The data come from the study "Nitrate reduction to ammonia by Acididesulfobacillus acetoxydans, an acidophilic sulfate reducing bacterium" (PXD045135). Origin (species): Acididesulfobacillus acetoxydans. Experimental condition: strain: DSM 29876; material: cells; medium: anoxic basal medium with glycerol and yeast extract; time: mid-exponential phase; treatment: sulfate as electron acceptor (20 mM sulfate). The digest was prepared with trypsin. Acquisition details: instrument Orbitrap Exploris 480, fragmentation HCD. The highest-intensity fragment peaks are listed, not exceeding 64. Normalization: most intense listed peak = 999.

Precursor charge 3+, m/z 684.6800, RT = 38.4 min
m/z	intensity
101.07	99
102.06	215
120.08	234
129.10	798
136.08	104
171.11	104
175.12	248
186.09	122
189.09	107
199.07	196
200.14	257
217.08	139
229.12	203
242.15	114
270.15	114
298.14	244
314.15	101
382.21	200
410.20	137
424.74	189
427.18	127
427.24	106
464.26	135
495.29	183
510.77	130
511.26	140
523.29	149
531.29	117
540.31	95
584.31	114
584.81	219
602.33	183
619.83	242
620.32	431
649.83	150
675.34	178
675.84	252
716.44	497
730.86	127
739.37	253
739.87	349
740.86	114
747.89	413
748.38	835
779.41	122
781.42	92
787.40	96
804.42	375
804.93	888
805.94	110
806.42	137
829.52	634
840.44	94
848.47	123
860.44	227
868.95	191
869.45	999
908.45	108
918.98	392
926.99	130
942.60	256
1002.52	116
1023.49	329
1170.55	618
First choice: ESVELQQAFGDMVSSLRR
Match probability: 0.99
Mods: none
Molecular formula: C86H142N26O30S
Theoretical neutral mass: 2051.0106 Da
Error: +3.7 ppm
Explained intensity: 31%
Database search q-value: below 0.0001
Stretches of unproven order: E1-S2, G10-D11, M12-R17
Assigned peaks:
y1: 175.12
y7: 848.47
y7^2: 424.74
y9^2: 510.77
y10^2: 584.31
y11^2: 619.83
y13^2: 747.89
y14^2: 804.42
y15^2: 868.95
b2: 217.08
y9-18: 1002.52
y12-17^2: 675.34
y13-17^2: 739.37
y15-17^2: 860.44
b2-18: 199.07
b3-18: 298.14
b4-18: 427.18
a1: 102.06
a2: 189.09
Imm-Q: 101.07
Imm-F: 120.08
y12-17^2 isotope: 675.84
y13-17^2 isotope: 739.87
Probably mixed in: LGANAILGVSLAAAK, 2+, precursor 684.92. Ions: b2 171.11, b3 242.15, y8 716.44, y9 829.52, y10 942.60